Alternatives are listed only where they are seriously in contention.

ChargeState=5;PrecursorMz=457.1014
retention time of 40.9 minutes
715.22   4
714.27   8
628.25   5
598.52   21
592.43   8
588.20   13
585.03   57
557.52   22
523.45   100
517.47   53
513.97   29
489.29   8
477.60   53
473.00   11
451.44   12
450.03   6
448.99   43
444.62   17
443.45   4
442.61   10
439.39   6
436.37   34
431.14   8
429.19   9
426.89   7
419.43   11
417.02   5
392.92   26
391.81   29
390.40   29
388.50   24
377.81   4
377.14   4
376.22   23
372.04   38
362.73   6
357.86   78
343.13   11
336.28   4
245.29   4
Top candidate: (+229.16)-SK(+229.16)PLAASPK(+229.16)PGALK(+229.16) (90%)
Mods: a TMT 6/10/11-plex tag on the N-terminus, a TMT 6/10/11-plex tag on K2, a TMT 6/10/11-plex tag on K9 and a TMT 6/10/11-plex tag on K14 | Molecular formula: C94[13C]16H189N21[15N]4O25 | Calculated monoisotopic mass: 2280.4705 Da | Matched intensity: 46% | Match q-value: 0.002 | Taxon: Mus musculus | Neutral mass: 2280.471 Da | Residues the ladder does not order: S1-A6, P8-K9, P10-A12
Marked peaks: 523.45 = b9+++ | 357.86 = y5++ | 585.03 = y7++ | 513.97 = b6++ | 390.40 = y7+++ | 376.22 = y1+ | 557.52 = b7++ | 598.52 = b12+++ | 419.43 = y8+++ | 489.29 = y2+ | 245.29 = y2++ | 377.14 = y1+ 13C

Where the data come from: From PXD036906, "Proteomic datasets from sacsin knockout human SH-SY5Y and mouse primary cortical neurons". Source organism: Mus musculus. The digesting enzyme was trypsin. The method of fragmentation was CID. MS2 resolution: low (0.5 m/z tolerance).